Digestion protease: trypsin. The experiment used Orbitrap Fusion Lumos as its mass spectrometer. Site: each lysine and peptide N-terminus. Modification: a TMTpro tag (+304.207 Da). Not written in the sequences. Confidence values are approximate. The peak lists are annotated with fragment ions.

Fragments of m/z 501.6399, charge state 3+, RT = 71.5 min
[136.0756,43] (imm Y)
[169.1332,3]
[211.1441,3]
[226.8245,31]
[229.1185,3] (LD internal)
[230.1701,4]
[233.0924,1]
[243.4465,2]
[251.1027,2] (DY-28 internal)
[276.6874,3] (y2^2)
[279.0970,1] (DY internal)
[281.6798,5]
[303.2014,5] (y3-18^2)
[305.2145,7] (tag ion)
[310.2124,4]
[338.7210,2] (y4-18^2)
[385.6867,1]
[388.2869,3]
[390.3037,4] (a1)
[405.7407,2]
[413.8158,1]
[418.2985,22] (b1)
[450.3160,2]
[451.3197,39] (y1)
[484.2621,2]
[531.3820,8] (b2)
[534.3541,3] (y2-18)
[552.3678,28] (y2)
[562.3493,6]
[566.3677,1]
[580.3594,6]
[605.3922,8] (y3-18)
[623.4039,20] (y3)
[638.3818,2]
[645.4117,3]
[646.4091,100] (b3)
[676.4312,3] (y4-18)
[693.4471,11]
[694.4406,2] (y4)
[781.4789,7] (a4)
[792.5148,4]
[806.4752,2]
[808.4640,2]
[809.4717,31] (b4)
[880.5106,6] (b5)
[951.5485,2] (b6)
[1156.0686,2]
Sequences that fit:
#1 LLDYAATK: 99%
Chemical formula: C57[13C]14H117N11[15N]4O19; Calculated monoisotopic mass: 1501.9001 Da; Matched intensity: 77%; Bonds covered: 7 of 7; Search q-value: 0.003; Precursor neutral mass: 1501.898 Da; Termini: one end was not made by the enzyme; Order not fixed by the main ion series: none